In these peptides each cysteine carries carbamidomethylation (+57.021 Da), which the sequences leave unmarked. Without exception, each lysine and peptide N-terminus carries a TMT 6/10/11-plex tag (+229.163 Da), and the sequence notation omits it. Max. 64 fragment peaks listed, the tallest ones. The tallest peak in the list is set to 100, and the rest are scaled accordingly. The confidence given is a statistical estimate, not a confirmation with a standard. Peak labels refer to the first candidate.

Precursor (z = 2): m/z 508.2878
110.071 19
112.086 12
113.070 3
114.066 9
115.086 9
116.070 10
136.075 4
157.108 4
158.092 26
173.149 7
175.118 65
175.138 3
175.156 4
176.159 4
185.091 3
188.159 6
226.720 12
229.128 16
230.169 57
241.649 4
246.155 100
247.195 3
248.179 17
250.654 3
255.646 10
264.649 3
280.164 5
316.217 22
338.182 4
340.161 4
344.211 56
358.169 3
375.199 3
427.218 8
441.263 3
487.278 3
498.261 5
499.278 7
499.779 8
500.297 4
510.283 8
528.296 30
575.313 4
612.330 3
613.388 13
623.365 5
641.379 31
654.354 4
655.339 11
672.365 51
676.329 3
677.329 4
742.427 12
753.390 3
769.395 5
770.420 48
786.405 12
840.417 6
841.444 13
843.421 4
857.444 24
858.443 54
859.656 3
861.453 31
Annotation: 175.118 (y1 +R); 246.155 (y2 +A); 375.199 (y3 +E); 575.313 (y5 +SL); 672.365 (y6 +P); 344.211 (b1 +N); 441.263 (b2 +P); 528.296 (b3 +S); 641.379 (b4 +L); 770.420 (b5 +E); 157.108 (y1-H2O); 158.092 (y1-NH3); 229.128 (y2-NH3); 358.169 (y3-NH3); 654.354 (y6-H2O); 655.339 (y6-NH3); 510.283 (b3-H2O); 623.365 (b4-H2O); 753.390 (b5-NH3); 316.217 (a1); 500.297 (a3); 613.388 (a4); 742.427 (a5); 499.278 (parent-H2O²⁺); 499.779 (parent-NH3²⁺); 185.091 (int. PS); 427.218 (int. PSLE); 498.261 (int. PSLEA); 112.086 (imm. R-NH3); 230.169 (intact tag)
Match: NPSLEAR - very strong
Precursor mass error: -5.0 ppm
Matched intensity: 67%
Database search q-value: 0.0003
Measured neutral mass: 1014.561 Da
Stretches of unproven order: none

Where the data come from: Material from Arabidopsis thaliana was analysed. Proteins were cut into peptides with trypsin. The mass spectrometer used was Q Exactive, with HCD as the fragmentation method.